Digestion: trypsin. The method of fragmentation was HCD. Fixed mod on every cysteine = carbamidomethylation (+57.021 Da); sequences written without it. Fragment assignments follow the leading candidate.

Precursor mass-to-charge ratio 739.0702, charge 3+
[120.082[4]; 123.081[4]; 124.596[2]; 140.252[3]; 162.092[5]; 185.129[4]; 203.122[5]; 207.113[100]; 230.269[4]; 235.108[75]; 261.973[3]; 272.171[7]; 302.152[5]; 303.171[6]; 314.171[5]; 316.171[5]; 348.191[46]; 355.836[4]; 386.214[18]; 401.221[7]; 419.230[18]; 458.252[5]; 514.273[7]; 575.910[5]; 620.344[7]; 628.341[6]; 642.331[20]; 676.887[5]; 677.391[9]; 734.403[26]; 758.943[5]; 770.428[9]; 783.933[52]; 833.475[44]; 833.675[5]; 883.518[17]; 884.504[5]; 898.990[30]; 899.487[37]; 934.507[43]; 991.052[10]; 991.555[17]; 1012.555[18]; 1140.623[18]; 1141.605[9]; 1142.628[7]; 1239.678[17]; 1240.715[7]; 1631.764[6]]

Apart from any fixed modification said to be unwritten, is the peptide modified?
No modification to report.

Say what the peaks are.
m/z 272.171: y2 +PR
m/z 386.214: y3 +N
m/z 514.273: y4 +Q
m/z 642.331: y5 +Q
m/z 770.428: y6 +K
m/z 883.518: y7 +L
m/z 1012.555: y8 +E
m/z 1140.623: y9 +Q
m/z 1239.678: y10 +V
m/z 620.344: y10^2
m/z 676.887: y11^2 +I
m/z 734.403: y12^2 +D
m/z 783.933: y13^2 +V
m/z 833.475: y14^2 +V
m/z 898.990: y15^2 +M
m/z 934.507: y16^2 +A
m/z 991.052: y17^2 +L
m/z 235.108: b2 +SF
m/z 348.191: b3 +L
m/z 419.230: b4 +A
m/z 401.221: b4-H2O
m/z 207.113: a2
m/z 185.129: internal LA
m/z 302.152: internal AMV
m/z 314.171: internal VVD
m/z 316.171: internal LAM
m/z 120.082: F immonium
m/z 677.391: y11^2 13C
m/z 899.487: y15^2 13C
m/z 991.555: y17^2 13C

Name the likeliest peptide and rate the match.
* SFLAMVVDIVQELKQQNPR [99%]